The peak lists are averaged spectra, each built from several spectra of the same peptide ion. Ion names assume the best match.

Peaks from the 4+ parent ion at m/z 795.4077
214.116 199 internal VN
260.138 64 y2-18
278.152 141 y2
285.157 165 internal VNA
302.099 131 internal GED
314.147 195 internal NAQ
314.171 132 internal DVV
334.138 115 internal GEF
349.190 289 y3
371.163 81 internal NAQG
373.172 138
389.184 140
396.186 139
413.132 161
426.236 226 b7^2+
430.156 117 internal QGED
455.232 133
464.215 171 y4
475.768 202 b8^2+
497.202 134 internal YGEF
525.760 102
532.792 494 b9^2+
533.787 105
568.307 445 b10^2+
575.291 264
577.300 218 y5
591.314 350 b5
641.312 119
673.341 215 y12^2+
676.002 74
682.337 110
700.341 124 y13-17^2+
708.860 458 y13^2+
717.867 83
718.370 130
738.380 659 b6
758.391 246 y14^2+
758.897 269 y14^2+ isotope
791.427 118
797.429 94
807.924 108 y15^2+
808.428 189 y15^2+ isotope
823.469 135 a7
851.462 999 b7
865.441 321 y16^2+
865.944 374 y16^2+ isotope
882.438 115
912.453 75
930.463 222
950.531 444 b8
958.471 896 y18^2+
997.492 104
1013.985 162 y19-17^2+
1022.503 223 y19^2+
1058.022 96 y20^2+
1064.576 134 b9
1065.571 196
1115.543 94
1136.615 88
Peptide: KLYGEFLVNAQGEDVVAGIRTPEDLDAMK - almost certain, 99%
Mods: none; Formula: C140H224N36O46S; Calculated monoisotopic mass: 3177.6016 Da; Bonds covered: 16 of 28; Residues the ladder does not order: K1-E5, G12-E13, G18-D24, M28-K29

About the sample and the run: The biological material was derived from Zea mays. The data were collected using CID fragmentation.